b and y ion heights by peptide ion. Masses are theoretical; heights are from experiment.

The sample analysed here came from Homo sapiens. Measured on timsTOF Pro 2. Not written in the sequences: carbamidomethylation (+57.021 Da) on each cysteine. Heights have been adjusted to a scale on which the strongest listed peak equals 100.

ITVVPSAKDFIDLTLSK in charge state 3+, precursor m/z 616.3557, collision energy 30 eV
717.896 100 y13 2+
816.964 9 y15 2+
867.488 20 y16 2+
936.540 46 y8
1051.567 11 y9
1179.662 46 y10

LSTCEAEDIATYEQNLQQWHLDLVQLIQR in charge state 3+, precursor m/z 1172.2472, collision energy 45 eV
657.404 67 y5
774.936 80 y12 2+
791.324 80 b7
838.965 55 y13 2+
906.351 37 b8
952.529 8 y15 2+
1016.558 62 y16 2+
1081.079 59 y17 2+
1090.472 44 b10
1162.611 100 y18 2+
1213.135 47 y19 2+
1248.653 57 y20 2+
1305.195 68 y21 2+
1420.806 8 y11
1427.230 36 y23 2+
1483.626 59 b13

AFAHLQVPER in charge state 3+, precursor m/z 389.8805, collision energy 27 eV
304.162 40 y2
401.214 96 y3
427.209 21 b4
439.746 55 y7 2+
475.264 66 y8 2+
500.283 36 y4
540.293 64 b5
548.799 51 y9 2+
628.341 85 y5
668.352 32 b6
741.425 100 y6
878.484 51 y7
949.521 17 y8

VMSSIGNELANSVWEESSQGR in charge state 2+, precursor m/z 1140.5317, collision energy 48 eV
518.264 100 b5
534.263 82 y5
663.306 88 y6
689.329 96 b7
792.348 68 y7
818.371 41 b8
931.455 62 b9
978.428 20 y8
1002.492 47 b10
1116.535 8 b11
1164.528 9 y10
1278.571 44 y11
1349.608 33 y12

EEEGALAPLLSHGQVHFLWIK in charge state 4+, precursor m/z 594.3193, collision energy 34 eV
259.092 14 b2
260.197 32 y2
388.135 30 b3
422.247 44 y6 2+
445.157 6 b4
446.276 61 y3
471.782 32 y7 2+
516.194 30 b5
559.360 7 y4
564.322 35 y9 2+
624.317 29 b12 2+
629.278 28 b6
632.851 21 y10 2+
676.367 72 y11 2+
700.315 25 b7
706.429 21 y5
732.909 19 y12 2+
766.391 3 b15 2+
789.451 56 y13 2+
837.978 100 y14 2+
843.488 33 y6
873.496 28 y15 2+
910.452 19 b9
930.038 26 y16 2+
942.556 30 y7
1070.615 19 y8
1127.636 15 y9
1264.695 12 y10
1351.727 12 y11

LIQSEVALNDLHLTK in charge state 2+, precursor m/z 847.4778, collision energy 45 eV
355.234 96 b3
361.245 85 y3
442.266 61 b4
498.303 10 y4
571.309 61 b5
611.388 86 y5
670.377 66 b6
840.457 100 y7
953.541 57 y8
1024.579 66 y9
1083.568 59 b10
1123.647 68 y10
1339.722 50 y12
1446.795 41 b13
1467.780 73 y13

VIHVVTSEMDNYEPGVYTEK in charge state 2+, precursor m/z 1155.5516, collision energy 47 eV
350.219 85 b3
377.203 100 y3
449.287 85 b4
540.266 67 y4
548.355 63 b5
639.335 62 y5
649.403 9 b6
793.409 60 y7
865.478 86 b8
922.452 49 y8
996.518 38 b9
1085.515 46 y9
1111.545 84 b10
1314.585 23 y11
1445.625 71 y12
1517.694 23 b13

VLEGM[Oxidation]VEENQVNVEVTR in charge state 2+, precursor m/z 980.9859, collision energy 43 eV
276.167 96 y2
504.278 82 y4
603.346 100 y5
645.328 91 b6
717.389 56 y6
774.370 11 b7
816.457 96 y7
903.413 47 b8
944.516 56 y8
1017.456 71 b9
1058.559 49 y9
1187.601 100 y10
1244.583 69 b11
1457.694 57 b13

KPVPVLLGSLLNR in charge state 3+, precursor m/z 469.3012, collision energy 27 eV
325.223 77 b3
402.246 43 y3
422.276 44 b4
515.330 93 y4
521.345 34 b5
602.362 88 y5
634.429 67 b6
659.383 100 y6
747.513 39 b7
772.468 55 y7
804.534 37 b8
885.552 50 y8
891.566 51 b9

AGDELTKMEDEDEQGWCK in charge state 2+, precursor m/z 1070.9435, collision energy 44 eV
307.143 100 y2
587.267 62 b6
846.403 44 b8
922.372 72 y7
1219.515 48 b11
1295.484 59 y10

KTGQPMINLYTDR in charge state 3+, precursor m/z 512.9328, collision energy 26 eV
256.645 71 b5 2+
378.707 73 b7 2+
391.194 74 y3
391.196 47 y6 2+
415.230 73 b4
435.729 72 b8 2+
512.283 30 b5
554.257 32 y4
561.784 47 y9 2+
643.323 45 b6
667.341 57 y5
756.407 30 b7
781.384 100 y6
870.450 36 b8
894.468 68 y7
983.534 48 b9